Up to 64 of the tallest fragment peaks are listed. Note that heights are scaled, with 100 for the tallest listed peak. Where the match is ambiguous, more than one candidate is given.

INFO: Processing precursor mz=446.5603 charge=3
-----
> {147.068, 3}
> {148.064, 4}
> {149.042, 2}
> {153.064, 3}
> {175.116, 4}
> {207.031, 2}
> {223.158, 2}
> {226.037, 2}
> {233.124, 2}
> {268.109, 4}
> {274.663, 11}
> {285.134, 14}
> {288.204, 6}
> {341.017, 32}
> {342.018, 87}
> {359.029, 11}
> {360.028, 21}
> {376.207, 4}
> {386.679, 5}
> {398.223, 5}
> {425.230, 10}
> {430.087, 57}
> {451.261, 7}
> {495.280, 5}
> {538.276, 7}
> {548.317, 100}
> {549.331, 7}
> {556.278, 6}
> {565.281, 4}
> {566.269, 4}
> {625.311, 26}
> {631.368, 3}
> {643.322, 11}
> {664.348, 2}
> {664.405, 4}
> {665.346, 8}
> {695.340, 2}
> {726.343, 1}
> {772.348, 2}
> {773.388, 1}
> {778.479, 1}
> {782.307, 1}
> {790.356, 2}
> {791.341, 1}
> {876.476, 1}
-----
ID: FHISASM[+15.9949]PYIR
Match confidence: confident
Molecular formula: C61H92N16O16S; Calculated mass: 1336.6598 Da; Share of listed intensity explained: 43%; Measured neutral mass: 1336.659 Da
Fragment assignments: y(4) 548.32; b(6)-H2O 625.31; b(2) 285.13; b(6) 643.32; y(4)²⁺ 274.66; p-CH4SO³⁺ 425.23; y(3) 451.26; b(5)-H2O 538.28; y(2) 288.20; b(5) 556.28; b(7)-H2O²⁺ 386.68; b(3) 398.22; y(1) 175.12; b(7)-H2O 772.35; b(7) 790.36

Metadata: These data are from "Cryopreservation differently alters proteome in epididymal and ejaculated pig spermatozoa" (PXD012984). Organism(s): Sus scrofa domesticus. The study compares the proteome of fresh and frozen-thawed boar spermatozoa taken from the cauda epididymis and from the ejaculate of the same boars, which differ in how well they survive freezing. Four sperm sources (fresh and frozen-thawed, epididymal and ejaculated) were quantified by SWATH with three technical replicates each. Recorded for this sample: material: spermatozoa. Protease for the digest: trypsin. Note that the instrument was TripleTOF 5600.